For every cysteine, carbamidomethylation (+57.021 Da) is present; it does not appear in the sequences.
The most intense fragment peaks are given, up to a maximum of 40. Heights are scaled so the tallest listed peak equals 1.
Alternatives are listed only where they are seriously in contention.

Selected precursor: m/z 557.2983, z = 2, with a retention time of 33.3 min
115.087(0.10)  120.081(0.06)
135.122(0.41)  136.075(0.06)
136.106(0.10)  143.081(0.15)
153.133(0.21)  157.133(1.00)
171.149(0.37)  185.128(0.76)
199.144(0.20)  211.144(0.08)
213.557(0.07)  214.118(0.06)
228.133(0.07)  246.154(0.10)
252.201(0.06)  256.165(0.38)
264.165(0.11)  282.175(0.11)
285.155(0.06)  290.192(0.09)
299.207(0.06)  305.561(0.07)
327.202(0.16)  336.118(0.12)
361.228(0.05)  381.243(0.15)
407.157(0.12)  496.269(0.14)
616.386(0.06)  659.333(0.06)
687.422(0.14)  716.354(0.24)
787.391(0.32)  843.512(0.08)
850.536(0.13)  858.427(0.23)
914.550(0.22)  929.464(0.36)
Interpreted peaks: 153.133 y_1, 282.175 y_2, 381.243 y_3, 496.269 y_4, 659.333 y_5, 716.354 y_6, 787.391 y_7, 858.427 y_8, 929.464 y_9, 185.128 b_2, 256.165 b_3, 327.202 b_4, 135.122 y_1-H2O, 136.106 y_1-NH3, 264.165 y_2-H2O, 157.133 a_2, 299.207 a_4, 115.087 AA-CO internal, 143.081 AA internal, 214.118 AAA internal, 336.118 GYD internal, 407.157 AGYD internal, 136.075 immonium Y
Peptide candidates:
1. ALAAAGYDVEK[Label:13C(6)] [0.99]
Calculated mass: 1112.5809 Da | Explained intensity: 74% | Precursor neutral mass: 1112.582 Da | Order not fixed by the main ion series: A1-L2

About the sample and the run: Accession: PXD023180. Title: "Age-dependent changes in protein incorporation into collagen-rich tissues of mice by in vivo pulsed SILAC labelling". Organism of origin: Mus musculus. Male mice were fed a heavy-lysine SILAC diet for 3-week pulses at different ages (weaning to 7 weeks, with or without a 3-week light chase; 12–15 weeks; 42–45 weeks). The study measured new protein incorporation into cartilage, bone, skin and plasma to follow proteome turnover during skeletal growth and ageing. Sample details: treatment: pulsed SILAC heavy lysine diet. Proteins were digested with trypsin. Fragmentation type: HCD.